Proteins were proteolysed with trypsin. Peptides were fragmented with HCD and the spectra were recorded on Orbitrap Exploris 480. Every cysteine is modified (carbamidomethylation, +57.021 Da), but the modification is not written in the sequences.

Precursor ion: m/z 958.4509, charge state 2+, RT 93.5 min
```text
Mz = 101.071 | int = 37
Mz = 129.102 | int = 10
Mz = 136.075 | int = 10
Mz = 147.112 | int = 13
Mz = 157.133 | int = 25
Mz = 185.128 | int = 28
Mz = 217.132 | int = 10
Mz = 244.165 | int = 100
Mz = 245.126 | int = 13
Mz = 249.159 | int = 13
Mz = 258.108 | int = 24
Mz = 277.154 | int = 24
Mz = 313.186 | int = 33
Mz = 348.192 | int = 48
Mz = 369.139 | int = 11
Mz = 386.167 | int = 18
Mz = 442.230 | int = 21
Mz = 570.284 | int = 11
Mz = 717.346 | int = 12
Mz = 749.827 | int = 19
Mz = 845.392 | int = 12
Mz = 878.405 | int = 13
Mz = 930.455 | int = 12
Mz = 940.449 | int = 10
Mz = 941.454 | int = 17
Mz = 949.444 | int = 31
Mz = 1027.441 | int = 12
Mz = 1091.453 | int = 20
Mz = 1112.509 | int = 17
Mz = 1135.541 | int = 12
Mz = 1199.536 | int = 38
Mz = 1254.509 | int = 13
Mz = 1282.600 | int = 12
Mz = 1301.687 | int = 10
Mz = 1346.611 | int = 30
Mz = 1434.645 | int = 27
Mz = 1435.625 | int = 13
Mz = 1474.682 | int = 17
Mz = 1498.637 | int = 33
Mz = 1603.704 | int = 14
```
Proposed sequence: ALQEQFSYANEM(ox)MIPK [tentative]; or ALQEQFSYANEMM(ox)IPK [tentative]
Observed mass: 1914.887 Da
Marked peaks, assuming the first: imm Q at 101.071, y1-H2O at 129.102, imm Y at 136.075, y1 at 147.112, a2 at 157.133, b2 at 185.128, y2 at 244.165, QE internal at 258.108, b3 at 313.186, QEQ internal at 386.167, b4 at 442.230, b5 at 570.284, b6 at 717.346, y7 at 878.405, y8 at 949.444, y9 at 1112.509, y10-CH4SO at 1135.541, y10 at 1199.536, y11-CH4SO at 1282.600, y11 at 1346.611, y12 at 1474.682, y13 at 1603.704